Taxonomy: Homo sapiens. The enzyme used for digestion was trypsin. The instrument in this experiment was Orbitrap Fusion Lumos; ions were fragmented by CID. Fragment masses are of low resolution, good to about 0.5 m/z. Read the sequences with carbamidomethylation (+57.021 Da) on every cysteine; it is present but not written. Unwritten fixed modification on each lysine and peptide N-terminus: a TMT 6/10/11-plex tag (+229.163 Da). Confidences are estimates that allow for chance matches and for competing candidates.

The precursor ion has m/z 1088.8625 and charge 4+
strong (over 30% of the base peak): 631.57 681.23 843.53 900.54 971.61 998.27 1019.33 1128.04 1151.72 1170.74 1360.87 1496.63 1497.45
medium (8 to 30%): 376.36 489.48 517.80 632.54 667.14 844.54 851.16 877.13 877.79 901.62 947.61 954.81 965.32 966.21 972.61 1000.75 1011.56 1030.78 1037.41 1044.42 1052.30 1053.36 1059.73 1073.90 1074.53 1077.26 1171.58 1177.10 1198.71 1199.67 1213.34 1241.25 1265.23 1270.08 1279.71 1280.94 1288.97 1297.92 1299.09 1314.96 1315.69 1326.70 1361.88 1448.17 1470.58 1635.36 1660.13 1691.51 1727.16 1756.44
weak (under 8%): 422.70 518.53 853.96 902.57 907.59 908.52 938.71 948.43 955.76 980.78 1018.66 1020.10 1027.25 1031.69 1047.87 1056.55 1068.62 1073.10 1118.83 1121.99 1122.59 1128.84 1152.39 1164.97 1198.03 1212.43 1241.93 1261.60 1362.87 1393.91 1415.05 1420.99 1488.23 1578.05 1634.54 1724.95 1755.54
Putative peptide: KQGFDLNVPGGEIDASLKAPDVDVN(deam)IAGPDAALK (tentative); or KQGFDLNVPGGEIDASLKAPDVDVNIAGPDAALK isolated at M+1 (doubtful)
Labelled peaks, assuming the first: 376.36 y1; 489.48 y2; 517.80 b5(2+); 631.57 y4; 632.54 y4+i; 681.23 b8(2+); 843.53 y6; 844.54 y6+i; 851.16 b12(2+); 877.13 b19(3+); 900.54 y7; 907.59 b13(2+); 965.32 b14(2+); 971.61 y8; 972.61 y8+i; 998.27 y26(3+); 1000.75 b15(2+); 1019.33 b23(3+); 1044.42 b16(2+); 1052.30 b24(3+); 1077.26 y17(2+); 1128.04 b26(3+); 1151.72 b27(3+); 1170.74 b28(3+); 1177.10 y19(2+); 1199.67 y10; 1265.23 b31(3+); 1279.71 b18(2+); 1288.97 b32(3+); 1314.96 b19(2+); 1326.70 y22(2+) or b33(3+); 1360.87 b8; 1361.88 b8+i; 1420.99 b21(2+); 1470.58 b22(2+); 1496.63 y26(2+); 1635.36 b25(2+); 1660.13 y29(2+); 1691.51 b26(2+); 1724.95 y15; 1727.16 b27(2+); 1755.54 b28(2+)